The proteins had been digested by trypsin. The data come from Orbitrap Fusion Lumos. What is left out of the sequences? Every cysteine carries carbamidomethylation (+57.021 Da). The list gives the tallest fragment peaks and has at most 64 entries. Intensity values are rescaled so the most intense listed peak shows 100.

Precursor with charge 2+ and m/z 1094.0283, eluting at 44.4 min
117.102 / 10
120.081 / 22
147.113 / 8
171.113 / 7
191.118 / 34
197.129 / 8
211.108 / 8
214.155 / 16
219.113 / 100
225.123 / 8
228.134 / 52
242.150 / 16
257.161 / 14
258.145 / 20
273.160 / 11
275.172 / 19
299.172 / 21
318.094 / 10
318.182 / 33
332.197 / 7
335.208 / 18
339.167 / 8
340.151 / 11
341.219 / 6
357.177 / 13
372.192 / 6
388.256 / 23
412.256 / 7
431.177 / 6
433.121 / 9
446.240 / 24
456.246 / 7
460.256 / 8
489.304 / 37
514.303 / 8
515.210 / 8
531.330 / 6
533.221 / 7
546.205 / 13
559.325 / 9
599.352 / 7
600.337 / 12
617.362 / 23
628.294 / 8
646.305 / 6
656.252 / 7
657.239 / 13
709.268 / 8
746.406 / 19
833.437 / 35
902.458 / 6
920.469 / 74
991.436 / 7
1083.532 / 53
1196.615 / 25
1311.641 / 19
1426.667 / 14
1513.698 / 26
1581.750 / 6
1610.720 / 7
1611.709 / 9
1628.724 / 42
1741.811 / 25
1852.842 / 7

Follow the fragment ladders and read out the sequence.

The neutral mass is 2186.042 Da for the 2+ precursor at m/z 1094.0283.

y-ion series, C-terminus onward, starting at 19.018 (water plus a proton):
y1 147.113: +128.095 = K
y2 275.172: +128.059 = Q
y3 388.256: +113.084 = L/I
y4 489.304: +101.048 = T
y5 617.362: +128.058 = Q
y6 746.406: +129.044 = E
y7 833.437: +87.031 = S
y8 920.469: +87.032 = S
y9 1083.532: +163.063 = Y
y10 1196.615: +113.083 = L/I
y11 1311.641: +115.026 = D
y12 1426.667: +115.026 = D
y13 1513.698: +87.031 = S
y14 1628.724: +115.026 = D
y15 1741.811: +113.087 = L/I
MH+ exceeds the last y ion by 445.24, corresponding to a gap (residues unknown)

Here is the b series, read from the N-terminus and starting from a proton (1.007):
b2 219.113: +218.106 = a gap that may be A + F (this step gives no order)
b3 318.182: +99.069 = V
b4 446.240: +128.058 = Q
b5 559.325: +113.085 = L/I
b(n) 991.436: +432.111 = a gap (residues unknown)

Sequence with mass gaps: <gap 218.106>VQLDSDDLYSSEQTLQK. Any L could be I.

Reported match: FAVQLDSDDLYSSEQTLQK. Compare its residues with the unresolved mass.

Gap 218.106 -> FA (218.106)
The whole peptide comes to 2186.038 Da, against 2186.042 measured.

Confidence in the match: 0.99
Peaks accounted for: imm(F) (120.08) | y1 (147.11) | int. AV (171.11) | a2 (191.12) | int. QL-CO (214.16) | b2 (219.11) | int. VQ (228.13) | int. QL (242.15) | y2-H2O (257.16) | y2-NH3 (258.15) | y2 (275.17) | int. AVQ (299.17) | int. DSD (318.09) | b3 (318.18) | int. VQL (341.22) | int. QLD (357.18) | y3 (388.26) | int. AVQL (412.26) | int. LDSD (431.18) | int. DSDD (433.12) | b4 (446.24) | int. VQLD (456.25) | y4 (489.30) | a5 (531.33) | b5 (559.33) | y5-H2O (599.35) | y5-NH3 (600.34) | y5 (617.36) | y6 (746.41) | y7 (833.44) | y8-H2O (902.46) | y8 (920.47) | b9 (991.44) | y9 (1083.53) | y10 (1196.62) | y11 (1311.64) | y12 (1426.67) | y13 (1513.70) | y14-H2O (1610.72) | y14-NH3 (1611.71) | y14 (1628.72) | y15 (1741.81) | y16-NH3 (1852.84)